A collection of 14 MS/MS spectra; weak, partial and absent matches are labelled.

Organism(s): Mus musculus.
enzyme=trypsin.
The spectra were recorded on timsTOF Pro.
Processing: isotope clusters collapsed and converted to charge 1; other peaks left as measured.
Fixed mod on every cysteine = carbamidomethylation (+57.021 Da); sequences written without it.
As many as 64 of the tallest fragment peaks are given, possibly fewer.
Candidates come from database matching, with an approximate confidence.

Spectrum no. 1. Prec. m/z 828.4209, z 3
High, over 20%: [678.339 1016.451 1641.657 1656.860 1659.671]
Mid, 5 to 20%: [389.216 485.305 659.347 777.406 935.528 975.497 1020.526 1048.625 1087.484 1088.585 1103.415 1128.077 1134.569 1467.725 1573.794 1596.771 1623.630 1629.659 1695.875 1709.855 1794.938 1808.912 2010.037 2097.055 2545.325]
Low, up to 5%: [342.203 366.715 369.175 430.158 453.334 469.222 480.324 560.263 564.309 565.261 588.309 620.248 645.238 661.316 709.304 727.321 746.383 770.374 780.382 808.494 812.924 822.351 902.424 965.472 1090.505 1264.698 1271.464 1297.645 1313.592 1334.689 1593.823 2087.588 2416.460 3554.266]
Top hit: LDSASSQVATMQSELEALHPQLK, 0.90
Modified residues: none | Theoretical neutral mass: 2482.2374 Da | Mass error: +1.4 ppm | Matched intensity: 14%
Identified fragments: 369.175 [b4-H2O], 485.305 [y4], 770.374 [b8-H2O], 812.924 [y14++], 935.528 [y8], 1048.625 [y9], 1128.077 [y21++], 1264.698 [y11], 1695.875 [y15], 1794.938 [y16], 2010.037 [y18], 2097.055 [y19]

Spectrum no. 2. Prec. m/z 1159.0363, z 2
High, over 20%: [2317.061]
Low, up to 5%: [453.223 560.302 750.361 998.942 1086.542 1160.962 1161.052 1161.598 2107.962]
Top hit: AHIMPAEFSSCPLNSDEAVNK, 0.60; another sequence or form, 0.40
Identified fragments: 453.223 [b4], 560.302 [y5], 750.361 [b7], 1086.542 [y10], 2317.061 [parent]

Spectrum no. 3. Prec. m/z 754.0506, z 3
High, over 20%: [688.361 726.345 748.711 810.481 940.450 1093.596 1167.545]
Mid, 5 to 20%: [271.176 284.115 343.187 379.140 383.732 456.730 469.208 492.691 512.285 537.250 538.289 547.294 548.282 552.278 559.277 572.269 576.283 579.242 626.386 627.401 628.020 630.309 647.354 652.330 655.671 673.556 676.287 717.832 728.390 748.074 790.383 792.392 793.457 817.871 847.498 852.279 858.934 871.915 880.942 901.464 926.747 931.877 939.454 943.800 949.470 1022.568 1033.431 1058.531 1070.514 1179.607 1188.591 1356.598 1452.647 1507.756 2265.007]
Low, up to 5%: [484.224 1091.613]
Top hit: RVVVTAPSPDAPMFVM(+15.99)GVNEK, 0.90
Modified residues: oxidation on M16 | Theoretical neutral mass: 2259.1392 Da | Mass error: -4.1 ppm | Matched intensity: 41% | Protein: Glyceraldehyde-3-phosphate dehydrogenase, testis-specific (Gapdhs, Q64467)
Identified fragments: 538.289 [b11-H2O++], 547.294 [b11++], 626.386 [b6], 652.330 [b13-H2O++], 676.287 [y6-NH3], 728.390 [y7-CH4SO], 792.392 [y7], 793.457 [b8-NH3], 810.481 [b8], 817.871 [y15++], 939.454 [y8], 1022.568 [b10], 1070.514 [y9], 1093.596 [b11], 1167.545 [y10]

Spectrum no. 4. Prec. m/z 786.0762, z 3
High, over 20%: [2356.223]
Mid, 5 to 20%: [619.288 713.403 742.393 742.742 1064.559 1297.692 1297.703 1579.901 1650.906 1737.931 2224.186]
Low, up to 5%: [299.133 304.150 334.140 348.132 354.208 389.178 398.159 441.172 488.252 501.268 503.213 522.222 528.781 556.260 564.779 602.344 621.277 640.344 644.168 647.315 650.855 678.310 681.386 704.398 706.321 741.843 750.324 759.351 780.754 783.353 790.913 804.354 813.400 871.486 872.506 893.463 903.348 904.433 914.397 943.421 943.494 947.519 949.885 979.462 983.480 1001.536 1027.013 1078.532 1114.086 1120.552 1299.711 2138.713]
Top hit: MPSFGVSAPGKPSLEASLEVGAPK, 0.90
Modified residues: none | Theoretical neutral mass: 2355.2144 Da | Mass error: -3.2 ppm | Matched intensity: 61% | Protein: AHNAK nucleoprotein 2 (Ahnak2, A0A7N9VR94)
Identified fragments: 389.178 [int. PSFG], 488.252 [int. PSFGV], 619.288 [b6], 640.344 [y13-H2O++], 704.398 [y14-H2O++], 706.321 [b7], 713.403 [y14++], 742.393 [y23+++], 759.351 [b8-H2O], 813.400 [b17-H2O++], 871.486 [y9], 947.519 [y20++], 1064.559 [y22++], 1297.703 [y13], 1650.906 [y17], 1737.931 [y18], 2356.223 [parent]

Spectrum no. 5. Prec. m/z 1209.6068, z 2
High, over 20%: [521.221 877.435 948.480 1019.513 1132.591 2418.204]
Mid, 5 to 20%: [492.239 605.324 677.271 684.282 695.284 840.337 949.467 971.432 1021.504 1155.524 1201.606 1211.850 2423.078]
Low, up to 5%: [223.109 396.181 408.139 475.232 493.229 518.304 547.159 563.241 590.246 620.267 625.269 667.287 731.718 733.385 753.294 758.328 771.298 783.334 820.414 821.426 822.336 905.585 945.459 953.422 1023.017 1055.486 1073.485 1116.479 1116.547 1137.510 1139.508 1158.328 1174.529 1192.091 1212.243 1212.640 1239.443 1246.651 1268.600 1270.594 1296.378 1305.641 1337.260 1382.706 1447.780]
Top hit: YDELYSSLTTLLAAGSQLDTTR, 0.99
Modified residues: none | Theoretical neutral mass: 2417.1962 Da | Mass error: +1.2 ppm | Matched intensity: 71% | Protein: E3 ubiquitin-protein ligase UBR4 (Ubr4, A2AN08)
Identified fragments: 408.139 [b3], 492.239 [y4], 493.229 [a4], 521.221 [b4], 605.324 [y5], 684.282 [b5], 733.385 [y6], 753.294 [b6-H2O], 820.414 [y7], 840.337 [b7-H2O], 877.435 [y8], 948.480 [y9], 953.422 [b8-H2O], 971.432 [b8], 1019.513 [y10], 1132.591 [y11], 1155.524 [b10-H2O], 1268.600 [b11-H2O], 1447.780 [y14], 2418.204 [parent]

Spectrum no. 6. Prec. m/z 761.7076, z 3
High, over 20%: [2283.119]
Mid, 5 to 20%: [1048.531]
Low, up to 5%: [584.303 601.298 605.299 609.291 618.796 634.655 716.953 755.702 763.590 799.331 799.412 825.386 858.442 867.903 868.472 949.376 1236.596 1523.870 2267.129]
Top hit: RGSELGGAAGQGGHPPGYTSLASR, 0.60; another sequence or form, 0.40
Identified fragments: 584.303 [y11-H2O++], 609.291 [b14-H2O++], 755.702 [parent-H2O+++], 799.412 [b9], 825.386 [b18++], 1048.531 [y10], 2283.119 [parent]

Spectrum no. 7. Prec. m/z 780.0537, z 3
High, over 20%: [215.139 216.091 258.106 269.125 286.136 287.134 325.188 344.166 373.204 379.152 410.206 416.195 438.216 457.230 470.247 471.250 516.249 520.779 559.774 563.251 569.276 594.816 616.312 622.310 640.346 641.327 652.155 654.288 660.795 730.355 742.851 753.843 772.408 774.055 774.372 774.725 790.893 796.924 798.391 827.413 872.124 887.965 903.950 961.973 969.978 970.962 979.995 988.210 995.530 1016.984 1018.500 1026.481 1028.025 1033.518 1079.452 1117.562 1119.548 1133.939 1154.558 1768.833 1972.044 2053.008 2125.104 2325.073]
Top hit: NTAIGIDLGTTYSCVGVFQHGK, 0.90
Modified residues: only the fixed ones | Theoretical neutral mass: 2337.1423 Da | Mass error: -1.3 ppm | Matched intensity: 25%
Identified fragments: 269.125 [b3-H2O], 287.134 [b3], 416.195 [int. CVGV], 516.249 [y9++], 559.774 [y10++], 616.312 [y5], 772.408 [y7], 774.055 [parent-H2O+++], 774.372 [parent-NH3+++], 827.413 [y15++], 969.978 [y18++], 1768.833 [y16]

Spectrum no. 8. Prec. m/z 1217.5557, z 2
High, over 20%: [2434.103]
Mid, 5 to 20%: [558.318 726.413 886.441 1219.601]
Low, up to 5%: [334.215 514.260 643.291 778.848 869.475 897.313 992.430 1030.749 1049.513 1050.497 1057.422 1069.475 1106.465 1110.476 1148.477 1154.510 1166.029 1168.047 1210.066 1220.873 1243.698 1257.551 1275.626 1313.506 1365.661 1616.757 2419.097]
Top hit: LLDGDEGPNTGGMGAYCPAPQVSK, 0.90
Modified residues: only the fixed ones | Theoretical neutral mass: 2433.0941 Da | Mass error: +1.1 ppm | Matched intensity: 74% | Protein: Trifunctional purine biosynthetic protein adenosine-3 (Gart, Q64737)
Identified fragments: 514.260 [b5], 558.318 [y5], 643.291 [b6], 726.413 [y7], 886.441 [y8], 1049.513 [y9], 1069.475 [b11], 1257.551 [b13], 2434.103 [parent]

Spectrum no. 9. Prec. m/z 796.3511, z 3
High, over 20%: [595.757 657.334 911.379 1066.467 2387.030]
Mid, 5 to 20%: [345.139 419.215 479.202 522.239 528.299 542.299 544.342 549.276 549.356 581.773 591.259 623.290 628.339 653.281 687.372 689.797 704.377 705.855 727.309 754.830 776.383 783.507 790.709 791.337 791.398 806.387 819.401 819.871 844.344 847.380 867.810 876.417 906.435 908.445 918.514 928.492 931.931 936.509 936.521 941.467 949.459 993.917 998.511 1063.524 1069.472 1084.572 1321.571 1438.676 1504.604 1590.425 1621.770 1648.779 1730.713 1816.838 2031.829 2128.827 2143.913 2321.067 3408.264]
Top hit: DKLYHPECFMCSDCGLNLK, 0.99
Modified residues: only the fixed ones | Theoretical neutral mass: 2386.0214 Da | Mass error: +4.2 ppm | Matched intensity: 38% | Protein: PDZ and LIM domain protein 4 (Pdlim4, P70271)
Identified fragments: 522.239 [b8++], 544.342 [y5], 657.334 [b5], 704.377 [y6], 819.401 [y7], 906.435 [y8], 1066.467 [y9], 1321.571 [b10], 1504.604 [y12], 1730.713 [y14], 2143.913 [y17], 2387.030 [parent]

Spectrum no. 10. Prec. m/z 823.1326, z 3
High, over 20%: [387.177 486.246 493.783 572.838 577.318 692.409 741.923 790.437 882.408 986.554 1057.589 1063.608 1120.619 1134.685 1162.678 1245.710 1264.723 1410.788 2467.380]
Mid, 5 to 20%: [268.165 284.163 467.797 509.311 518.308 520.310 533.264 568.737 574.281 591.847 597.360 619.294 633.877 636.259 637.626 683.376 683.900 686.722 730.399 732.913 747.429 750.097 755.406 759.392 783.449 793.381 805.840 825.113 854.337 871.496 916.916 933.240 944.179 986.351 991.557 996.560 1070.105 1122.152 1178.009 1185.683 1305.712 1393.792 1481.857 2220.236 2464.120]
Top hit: VETGVLKPGMVVTVAPVNVTTEVK, 0.90
Modified residues: none | Theoretical neutral mass: 2466.3767 Da | Mass error: -0.3 ppm | Matched intensity: 31% | Protein: Elongation factor 1-alpha (Eef1a1, Q3UZQ3)
Identified fragments: 268.165 [int. VAP], 493.783 [y9++], 577.318 [y5], 732.913 [b15-NH3++], 790.437 [y7], 871.496 [y8-H2O], 986.554 [y9], 991.557 [y19++], 996.560 [b20++], 1057.589 [y10], 1393.792 [b14-NH3], 1410.788 [b14], 1481.857 [b15], 2467.380 [parent]

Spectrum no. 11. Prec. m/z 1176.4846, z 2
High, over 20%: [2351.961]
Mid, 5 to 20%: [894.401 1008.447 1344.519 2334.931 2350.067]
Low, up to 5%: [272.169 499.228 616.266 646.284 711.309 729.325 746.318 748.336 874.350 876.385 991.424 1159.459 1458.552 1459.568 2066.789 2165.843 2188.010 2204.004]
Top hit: VSVCAETFNPDEEEEDNDPR, 0.90
Modified residues: only the fixed ones | Theoretical neutral mass: 2350.9496 Da | Mass error: +2.2 ppm | Matched intensity: 84% | Protein: cAMP-dependent protein kinase type II-alpha regulatory subunit (Prkar2a, P12367)
Identified fragments: 272.169 [y2], 499.228 [b5-H2O], 616.266 [y5], 646.284 [b6], 729.325 [b7-H2O], 874.350 [y7], 876.385 [b8-H2O], 894.401 [b8], 991.424 [b9-NH3], 1008.447 [b9], 1344.519 [y11], 1458.552 [y12], 1459.568 [y12 M+1], 2066.789 [y17], 2165.843 [y18], 2351.961 [parent]

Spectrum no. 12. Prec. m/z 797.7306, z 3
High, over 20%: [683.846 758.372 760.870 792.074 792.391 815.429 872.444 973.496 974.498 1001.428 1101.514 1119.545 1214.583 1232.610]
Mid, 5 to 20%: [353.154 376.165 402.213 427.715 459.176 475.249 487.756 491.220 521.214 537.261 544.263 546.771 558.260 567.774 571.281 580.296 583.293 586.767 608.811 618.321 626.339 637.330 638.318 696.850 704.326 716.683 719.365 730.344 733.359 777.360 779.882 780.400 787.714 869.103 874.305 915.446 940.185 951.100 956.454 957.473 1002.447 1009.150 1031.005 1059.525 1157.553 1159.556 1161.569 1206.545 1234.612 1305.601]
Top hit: ANKETVDPTYLWTGPNENTLK, 0.90
Modified residues: none | Theoretical neutral mass: 2390.1754 Da | Mass error: -2.3 ppm | Matched intensity: 41% | Protein: Zona pellucida-binding protein 2 (Zpbp2, Q6X786)
Identified fragments: 427.715 [y8-H2O++], 544.263 [b5], 571.281 [y10-H2O++], 580.296 [y10++], 758.372 [b7], 779.882 [b14-H2O++], 815.429 [y7], 872.444 [y8], 915.446 [y16-H2O++], 956.454 [b9], 973.496 [y9], 1031.005 [y18-NH3++], 1101.514 [b10-H2O], 1119.545 [b10], 1159.556 [y10], 1214.583 [b11-H2O], 1232.610 [b11]

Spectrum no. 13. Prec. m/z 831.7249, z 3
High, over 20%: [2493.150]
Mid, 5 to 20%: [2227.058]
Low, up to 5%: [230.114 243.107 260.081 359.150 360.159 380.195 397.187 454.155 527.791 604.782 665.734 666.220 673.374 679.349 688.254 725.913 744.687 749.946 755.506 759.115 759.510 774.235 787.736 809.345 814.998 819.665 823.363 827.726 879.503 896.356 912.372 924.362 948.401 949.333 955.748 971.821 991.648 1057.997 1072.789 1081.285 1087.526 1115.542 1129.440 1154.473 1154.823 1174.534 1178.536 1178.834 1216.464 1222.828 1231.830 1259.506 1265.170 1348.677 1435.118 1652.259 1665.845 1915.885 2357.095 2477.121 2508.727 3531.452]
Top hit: HELQANCYEEVKDRCTLAEK, 0.60; another sequence or form, 0.40
Identified fragments: 380.195 [b3], 1178.536 [y19++], 1348.677 [y11], 2227.058 [y18], 2493.150 [parent]

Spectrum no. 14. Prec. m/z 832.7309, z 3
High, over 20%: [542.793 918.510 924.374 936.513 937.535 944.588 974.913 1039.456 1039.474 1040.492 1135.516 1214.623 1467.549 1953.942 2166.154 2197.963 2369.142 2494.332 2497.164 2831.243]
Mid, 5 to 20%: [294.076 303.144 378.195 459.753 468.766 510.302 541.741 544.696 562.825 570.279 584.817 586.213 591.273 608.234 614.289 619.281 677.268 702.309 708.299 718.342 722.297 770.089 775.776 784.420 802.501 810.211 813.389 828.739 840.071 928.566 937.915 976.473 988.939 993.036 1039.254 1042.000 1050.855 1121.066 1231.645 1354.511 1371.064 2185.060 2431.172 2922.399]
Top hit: ILAHLTGTEFMQDPDEEFM(+15.99)KK, 0.90
Modified residues: oxidation on M19 | Theoretical neutral mass: 2495.1712 Da | Mass error: -0.2 ppm | Matched intensity: 21% | Protein: PDZ and LIM domain protein 7 (Pdlim7, Q3TJD7)
Identified fragments: 459.753 [b9-H2O++], 468.766 [b9++], 918.510 [b9-H2O], 936.513 [b9], 974.913 [y16++], 1039.474 [y8], 1135.516 [y19++], 1214.623 [b11]